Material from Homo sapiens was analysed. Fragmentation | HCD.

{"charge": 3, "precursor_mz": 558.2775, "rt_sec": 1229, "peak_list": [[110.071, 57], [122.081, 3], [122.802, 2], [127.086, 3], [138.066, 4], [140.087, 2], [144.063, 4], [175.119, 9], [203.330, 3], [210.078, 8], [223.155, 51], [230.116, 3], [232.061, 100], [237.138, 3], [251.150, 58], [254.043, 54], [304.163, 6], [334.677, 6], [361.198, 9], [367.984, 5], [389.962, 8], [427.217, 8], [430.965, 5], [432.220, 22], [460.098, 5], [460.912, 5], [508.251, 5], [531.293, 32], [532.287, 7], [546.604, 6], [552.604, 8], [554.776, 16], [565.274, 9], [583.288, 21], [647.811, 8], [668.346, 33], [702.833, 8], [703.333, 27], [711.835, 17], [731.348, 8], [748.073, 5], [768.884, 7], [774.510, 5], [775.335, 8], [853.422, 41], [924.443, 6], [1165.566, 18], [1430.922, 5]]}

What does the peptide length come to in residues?
The peptide is 15 residues long.

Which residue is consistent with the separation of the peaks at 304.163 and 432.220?
Gap of 128.057 observed, consistent with residue mass 128.059 for glutamine (Q).

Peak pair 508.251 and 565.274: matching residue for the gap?
The spacing comes out at 57.023. That corresponds to glycine (G), residue mass 57.021.

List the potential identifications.
1. HLQEGPSAGQHVQER (prob. 0.99)

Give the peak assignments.
251.150 [b2] | 110.071 [immonium H] | 223.155 [a2] | 853.422 [y7] | 668.346 [y5] | 531.293 [y4] | 703.333 [y13-NH3^2+] | 432.220 [y3] | 583.288 [y11^2+] | 1165.566 [y11] | 711.835 [y13^2+] | 554.776 [y10^2+] | 565.274 [b5] | 175.119 [y1] | 361.198 [b3-H2O] | 552.604 [precursor-NH3^3+] | 702.833 [y13-H2O^2+] | 647.811 [y12^2+] | 427.217 [y7^2+] | 731.348 [b7-H2O] | 334.677 [y5^2+] | 304.163 [y2] | 508.251 [b4]